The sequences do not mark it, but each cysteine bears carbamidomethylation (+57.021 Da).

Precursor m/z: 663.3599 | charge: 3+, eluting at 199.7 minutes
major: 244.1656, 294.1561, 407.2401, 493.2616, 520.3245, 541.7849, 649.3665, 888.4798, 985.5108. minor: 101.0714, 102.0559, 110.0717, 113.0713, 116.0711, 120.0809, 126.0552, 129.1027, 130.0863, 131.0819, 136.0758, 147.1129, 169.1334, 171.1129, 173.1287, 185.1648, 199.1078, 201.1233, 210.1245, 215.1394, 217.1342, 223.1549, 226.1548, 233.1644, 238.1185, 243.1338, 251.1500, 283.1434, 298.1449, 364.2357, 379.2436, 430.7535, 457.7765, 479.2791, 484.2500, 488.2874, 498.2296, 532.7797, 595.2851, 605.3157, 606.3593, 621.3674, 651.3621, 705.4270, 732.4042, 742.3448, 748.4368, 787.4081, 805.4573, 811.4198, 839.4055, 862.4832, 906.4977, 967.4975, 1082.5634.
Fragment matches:
- y(10)^2+, 541.7849
- b(2), 294.1561
- y(9), 985.5108
- b(3), 407.2401
- y(2), 244.1656
- b(5), 649.3665
- b(4), 520.3245
- y(9)^2+, 493.2616
- y(10), 1082.5634
- H immonium, 110.0717
- F immonium, 120.0809
- b(7), 805.4573
- b(6), 748.4368
- y(10)-18^2+, 532.7797
- internal-PPTGNQ, 595.2851
- a(1), 129.1027
- y(7), 787.4081
- y(4), 488.2874
- y(1), 147.1129
- y(2)-18, 226.1548
- internal-HII, 364.2357
- internal-HI, 251.1500
- b(8), 906.4977
- y(1)-17, 130.0863
- y(9)-18, 967.4975
- internal-HI-28, 223.1549
- internal-PTGNQ, 498.2296
- internal-TP-28, 171.1129
- E immonium, 102.0559
- a(3), 379.2436
- Q immonium, 101.0714
- internal-IE, 243.1338
- internal-TP, 199.1078
- y(9)-18^2+, 484.2500
- internal-IE-28, 215.1394
Top hit: [+43.0058]-LHIIEVGTPPTGNQPFPK, very strong
Mods: carbamylation on the N-terminus
Formula: C91H142N24O26
Calculated mass: 1987.0527 Da
Precursor error: +2.6 ppm
Explained intensity: 82%
Backbone bonds with an ion: 12 of 17
Residues the ladder does not order: L1-H2, P10-T11, G12-Q14, P15-F16

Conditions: The specimen is from Homo sapiens. The digest was prepared with trypsin. The fragmentation method was HCD.